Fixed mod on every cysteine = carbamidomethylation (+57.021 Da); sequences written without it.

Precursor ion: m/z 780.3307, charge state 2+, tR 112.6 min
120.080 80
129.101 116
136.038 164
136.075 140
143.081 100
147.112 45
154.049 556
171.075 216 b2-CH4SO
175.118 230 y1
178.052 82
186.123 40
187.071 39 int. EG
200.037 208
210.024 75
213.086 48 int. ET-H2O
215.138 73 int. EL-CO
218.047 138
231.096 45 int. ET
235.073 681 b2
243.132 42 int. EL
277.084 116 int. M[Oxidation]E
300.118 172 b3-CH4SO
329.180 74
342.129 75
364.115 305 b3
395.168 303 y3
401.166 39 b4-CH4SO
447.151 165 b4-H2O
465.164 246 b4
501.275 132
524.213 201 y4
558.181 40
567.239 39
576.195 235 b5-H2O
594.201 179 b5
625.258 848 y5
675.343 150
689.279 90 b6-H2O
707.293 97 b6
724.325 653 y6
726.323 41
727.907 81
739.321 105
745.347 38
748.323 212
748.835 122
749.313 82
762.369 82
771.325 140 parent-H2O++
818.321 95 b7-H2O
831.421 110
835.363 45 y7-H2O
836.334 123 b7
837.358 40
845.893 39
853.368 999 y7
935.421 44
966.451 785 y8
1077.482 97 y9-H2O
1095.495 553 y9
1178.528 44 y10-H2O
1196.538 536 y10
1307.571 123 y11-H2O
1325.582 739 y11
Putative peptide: SM[Oxidation]ETELEVTEGM[Dioxidation]R [90%]
Calculated mass: 1558.6491 Da
Mass error: -1.4 ppm
Matched intensity: 74%
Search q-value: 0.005

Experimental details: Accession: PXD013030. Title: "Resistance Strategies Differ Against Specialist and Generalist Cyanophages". Sample details: organism: Synechococcus; treatment: cyanophage infection. Enzymatic digestion was performed using trypsin. Instrument: Q Exactive (fragmentation by HCD).